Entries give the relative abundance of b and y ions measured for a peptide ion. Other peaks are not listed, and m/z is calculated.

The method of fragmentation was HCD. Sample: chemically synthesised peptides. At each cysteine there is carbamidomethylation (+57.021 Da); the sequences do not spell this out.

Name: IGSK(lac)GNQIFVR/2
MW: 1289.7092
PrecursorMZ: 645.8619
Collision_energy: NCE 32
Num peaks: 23
171.113 16 b2
175.119 78 y1
258.145 10 b3
274.187 17 y2
315.166 1 b6 2+
379.196 1 b7 2+
421.256 34 y3
458.261 5 b4
509.272 1 b9 2+
517.293 20 y8 2+
534.340 17 y4
558.806 3 b10 2+
560.809 3 y9 2+
589.320 4 y10 2+
662.398 15 y5
757.384 4 b7
776.441 12 y6
833.463 100 y7
870.468 2 b8
1017.536 1 b9
1033.579 14 y8
1120.611 11 y9
1177.632 26 y10

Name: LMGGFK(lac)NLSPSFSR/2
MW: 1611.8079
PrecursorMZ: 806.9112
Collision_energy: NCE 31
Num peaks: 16
175.119 49 y1
245.132 8 b2
262.151 6 y2
302.153 6 b3
359.175 100 b4
409.219 10 y3
593.304 28 y5
680.336 52 y6
684.849 5 y12 2+
793.420 18 y7
907.463 46 y8
933.486 5 b8
1107.579 15 y9
1117.571 1 b10
1254.648 5 y10
1368.691 29 y12

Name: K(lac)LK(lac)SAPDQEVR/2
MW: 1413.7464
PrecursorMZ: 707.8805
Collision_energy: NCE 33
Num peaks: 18
175.119 15 y1
274.187 10 y2
314.207 22 b2
372.188 1 y6 2+
403.230 2 y3
514.324 36 b3
531.289 23 y4
551.280 3 y9 2+
601.356 3 b4
607.822 1 y10 2+
646.315 4 y5
672.393 2 b5
743.368 69 y6
814.405 32 y7
901.437 100 y8
1012.531 2 b8
1101.553 95 y9
1214.638 21 y10